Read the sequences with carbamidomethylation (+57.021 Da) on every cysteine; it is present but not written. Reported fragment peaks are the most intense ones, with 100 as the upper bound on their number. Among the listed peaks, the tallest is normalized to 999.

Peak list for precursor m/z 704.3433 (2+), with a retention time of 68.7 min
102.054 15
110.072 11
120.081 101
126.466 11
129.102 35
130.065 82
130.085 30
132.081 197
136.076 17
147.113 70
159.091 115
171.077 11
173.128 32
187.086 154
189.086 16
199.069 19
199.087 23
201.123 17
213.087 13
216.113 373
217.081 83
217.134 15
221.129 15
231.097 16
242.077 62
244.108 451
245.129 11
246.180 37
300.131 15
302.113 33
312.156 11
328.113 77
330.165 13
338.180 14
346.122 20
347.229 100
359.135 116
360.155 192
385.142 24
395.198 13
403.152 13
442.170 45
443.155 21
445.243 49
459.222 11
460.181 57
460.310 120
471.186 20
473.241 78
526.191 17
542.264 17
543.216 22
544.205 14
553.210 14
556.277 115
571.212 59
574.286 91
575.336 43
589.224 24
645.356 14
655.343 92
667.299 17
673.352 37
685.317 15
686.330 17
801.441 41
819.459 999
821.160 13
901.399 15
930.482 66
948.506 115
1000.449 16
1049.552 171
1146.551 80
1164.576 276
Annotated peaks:
147.113 y1 +K
246.180 y2 +V
347.229 y3 +T
460.310 y4 +L
575.336 y5 +D
819.459 y7 +PF
948.506 y8 +E
1049.552 y9 +T
1164.576 y10 +D
244.108 b2 +GW
359.135 b3 +D
460.181 b4 +T
589.224 b5 +E
129.102 y1-H2O
130.085 y1-NH3
801.441 y7-H2O
930.482 y8-H2O
442.170 b4-H2O
571.212 b5-H2O
216.113 a2
173.128 TV-CO internal
189.086 DT-CO internal
199.069 DT-H2O internal
201.123 TV internal
213.087 TE-H2O internal
217.081 DT internal
217.134 PF-CO internal
231.097 TE internal
245.129 PF internal
302.113 WD internal
312.156 DLT-H2O internal
328.113 DTE-H2O internal
330.165 DLT internal
346.122 DTE internal
360.155 PFD internal
473.241 PFDL internal
574.286 PFDLT internal
673.352 PFDLTV internal
102.054 imm E
120.081 imm F
159.091 imm W
Candidate: GWDTEPFDLTVK [0.99]
Mods: none
Molecular formula: C65H94N14O21
Precursor error: +0.2 ppm
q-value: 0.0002
Protein: Peptidase M20 dimerisation domain-containing protein (SMACR_06937, A0A8S8ZS56)
Location: 165-176
Precursor neutral mass: 1406.672 Da
Termini: one end was not made by the enzyme
Order not shown by the fragments: G1-W2, P6-F7

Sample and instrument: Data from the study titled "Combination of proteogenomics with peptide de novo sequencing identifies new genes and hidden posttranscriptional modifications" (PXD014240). The sample originates from Sordaria macrospora. Experimental condition: strain: R19027 (wild type); genotype: wild type; genome: PRJNA391581; material: mycelium; time: 7 days; medium: BMM liquid medium; method: trypsin digestion, pH 8. The digestion used trypsin.